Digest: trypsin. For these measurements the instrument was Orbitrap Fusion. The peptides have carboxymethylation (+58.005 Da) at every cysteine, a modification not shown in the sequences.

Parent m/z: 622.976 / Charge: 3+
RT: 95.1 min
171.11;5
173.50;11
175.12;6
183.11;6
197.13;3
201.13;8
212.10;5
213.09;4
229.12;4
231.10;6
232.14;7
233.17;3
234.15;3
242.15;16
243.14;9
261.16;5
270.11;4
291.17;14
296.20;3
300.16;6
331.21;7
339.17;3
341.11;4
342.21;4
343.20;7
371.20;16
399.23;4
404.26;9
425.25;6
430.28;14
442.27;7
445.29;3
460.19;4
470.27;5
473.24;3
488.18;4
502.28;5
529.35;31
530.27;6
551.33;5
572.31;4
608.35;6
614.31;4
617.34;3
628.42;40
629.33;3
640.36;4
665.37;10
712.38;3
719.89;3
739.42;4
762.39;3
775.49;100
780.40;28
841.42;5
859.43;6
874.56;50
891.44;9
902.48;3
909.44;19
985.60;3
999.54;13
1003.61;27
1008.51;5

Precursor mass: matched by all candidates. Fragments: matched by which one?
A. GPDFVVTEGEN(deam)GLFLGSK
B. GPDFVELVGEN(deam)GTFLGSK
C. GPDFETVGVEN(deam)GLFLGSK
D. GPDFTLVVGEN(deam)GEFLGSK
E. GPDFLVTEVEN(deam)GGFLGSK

GPDFLVTEVEN(deam)GGFLGSK, labeled E. For the b and y ions, the match counts are 5 for A, 5 for B, 5 for C, 5 for D and 13 for E.

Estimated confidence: 0.99
Peak identities:
| m/z | ion |
|---|---|
| 234.15 | y2 |
| 270.11 | b3 |
| 291.17 | y3 |
| 404.26 | y4 |
| 473.24 | int. PDFL |
| 502.28 | a5 |
| 530.27 | b5 |
| 551.33 | y5 |
| 572.31 | int. PDFLV |
| 608.35 | y6 |
| 629.33 | b6 |
| 665.37 | y7 |
| 712.38 | b7-H2O |
| 762.39 | y8-H2O |
| 780.40 | y8 |
| 841.42 | b8-H2O |
| 859.43 | b8 |
| 891.44 | y9-H2O |
| 909.44 | y9 |
| 1008.51 | y10 |